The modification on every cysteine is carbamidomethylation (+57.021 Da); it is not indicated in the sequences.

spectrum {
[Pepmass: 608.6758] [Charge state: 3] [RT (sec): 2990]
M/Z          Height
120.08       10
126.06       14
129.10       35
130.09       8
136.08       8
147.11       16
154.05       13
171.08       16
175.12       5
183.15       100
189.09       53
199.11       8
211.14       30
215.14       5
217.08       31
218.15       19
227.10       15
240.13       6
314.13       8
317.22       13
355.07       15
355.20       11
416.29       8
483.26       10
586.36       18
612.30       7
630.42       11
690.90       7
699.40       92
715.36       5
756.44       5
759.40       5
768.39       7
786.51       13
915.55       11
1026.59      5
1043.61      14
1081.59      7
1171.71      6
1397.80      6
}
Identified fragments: 147.11: y1 +K, 218.15: y2 +A, 317.22: y3 +V, 630.42: y6 +TVI, 786.51: y8 +GV, 915.55: y9 +E, 1043.61: y10 +Q, 1171.71: y11 +K, 586.36: y11++, 1397.80: y13 +PE, 699.40: y13++, 217.08: b2 +SE, 314.13: b3 +P, 129.10: y1-H2O, 130.09: y1-NH3, 1026.59: y10-NH3, 189.09: a2, 183.15: internal-PI-CO, 199.11: internal-EP-CO, 211.14: internal-PI, 227.10: internal-EP, 355.20: internal-PEK, 483.26: internal-PEKQ, 612.30: internal-PEKQE
Shortlist: {"SEPIPEKQEGVTVIVAK": "98%"}
Molecular formula: C81H138N20O27
Theoretical neutral mass: 1823.0040 Da
Share of listed intensity explained: 80%
Bonds covered: 11 of 16
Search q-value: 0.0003
Order not fixed by the main ion series: S1-E2, P5-E6, G10-V11, T12-I14

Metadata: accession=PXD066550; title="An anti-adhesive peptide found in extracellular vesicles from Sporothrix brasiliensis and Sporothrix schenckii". Sample species: Sporothrix sp. Protein digestion was performed with trypsin. The fragmentation method was HCD, and the measurements were made on Orbitrap Exploris 480.